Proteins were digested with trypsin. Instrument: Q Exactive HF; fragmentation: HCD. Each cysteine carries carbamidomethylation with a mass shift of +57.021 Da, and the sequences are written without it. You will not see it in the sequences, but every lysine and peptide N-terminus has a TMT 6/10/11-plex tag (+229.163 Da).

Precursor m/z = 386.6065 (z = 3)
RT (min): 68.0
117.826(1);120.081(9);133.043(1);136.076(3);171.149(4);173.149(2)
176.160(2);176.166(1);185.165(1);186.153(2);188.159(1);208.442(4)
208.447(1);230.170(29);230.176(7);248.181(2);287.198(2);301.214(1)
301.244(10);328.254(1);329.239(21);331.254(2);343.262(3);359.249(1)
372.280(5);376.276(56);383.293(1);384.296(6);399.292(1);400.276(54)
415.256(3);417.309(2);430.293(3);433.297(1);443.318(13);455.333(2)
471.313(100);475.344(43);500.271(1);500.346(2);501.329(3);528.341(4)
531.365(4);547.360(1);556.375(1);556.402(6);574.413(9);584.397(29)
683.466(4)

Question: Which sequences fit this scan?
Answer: VAAIVVK (confident, 99%)

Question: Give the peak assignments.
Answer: 471.313 b3, 376.276 y1, 400.276 b2, 475.344 y2, 584.397 b4, 230.170 whole tag, 329.239 b1, 443.318 a3, 301.244 a1, 574.413 y3, 556.402 y3-H2O, 372.280 a2, 683.466 b5, 359.249 y1-NH3